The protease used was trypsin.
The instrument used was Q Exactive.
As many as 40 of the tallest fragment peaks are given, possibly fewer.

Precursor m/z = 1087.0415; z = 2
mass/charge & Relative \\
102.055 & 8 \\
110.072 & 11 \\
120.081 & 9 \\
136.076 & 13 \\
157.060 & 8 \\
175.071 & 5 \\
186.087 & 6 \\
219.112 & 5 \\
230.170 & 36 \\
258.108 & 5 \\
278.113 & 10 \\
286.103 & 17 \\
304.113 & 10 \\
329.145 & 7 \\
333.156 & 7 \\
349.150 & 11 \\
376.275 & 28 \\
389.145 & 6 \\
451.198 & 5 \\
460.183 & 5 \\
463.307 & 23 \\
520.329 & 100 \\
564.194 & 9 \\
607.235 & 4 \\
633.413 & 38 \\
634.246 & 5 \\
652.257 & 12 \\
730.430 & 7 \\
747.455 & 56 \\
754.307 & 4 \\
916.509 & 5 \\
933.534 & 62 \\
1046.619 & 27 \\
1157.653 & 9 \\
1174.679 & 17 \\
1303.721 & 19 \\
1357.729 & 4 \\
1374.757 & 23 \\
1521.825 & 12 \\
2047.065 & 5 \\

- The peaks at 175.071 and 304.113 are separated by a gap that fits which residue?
  A residue mass of 129.043, that of glutamate (E), matches the observed gap of 129.042.

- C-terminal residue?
  Lysine [K].

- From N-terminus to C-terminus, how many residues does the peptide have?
  Residue count: 17.

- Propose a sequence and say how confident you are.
  SSEYNAFAEQLWNIGSK(tmt)
Confidence: 99%
Close rivals: none

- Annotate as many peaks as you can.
  520.329 (y3), 933.534 (y6), 747.455 (y5), 633.413 (y4), 230.170 (tag ion), 376.275 (y1), 1046.619 (y7), 463.307 (y2), 1374.757 (y10), 1303.721 (y9), 1174.679 (y8), 286.103 (b3-H2O), 136.076 (imm Y), 652.257 (b6), 1521.825 (y11), 349.150 (internal-YNA), 278.113 (internal-YN), 304.113 (b3), 120.081 (imm F), 564.194 (b5-NH3), 1157.653 (y8-NH3), 102.055 (imm E), 157.060 (b2-H2O), 333.156 (internal-NAF), 730.430 (y5-NH3), 329.145 (internal-AEQ), 186.087 (internal-NA), 634.246 (b6-H2O), 175.071 (b2), 258.108 (internal-EQ), 916.509 (y6-NH3), 219.112 (internal-AF), 1357.729 (y10-NH3)

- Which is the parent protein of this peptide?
  PTS system fructose-specific EIIABC component (fruA_1, A0A6N2ZFK6), residues 347 to 363; it is shared, with other genes numbering 9.

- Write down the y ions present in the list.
  y1, y2, y3, y4, y5, y6, y7, y8, y9, y10 and y11.

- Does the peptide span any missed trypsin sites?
  No.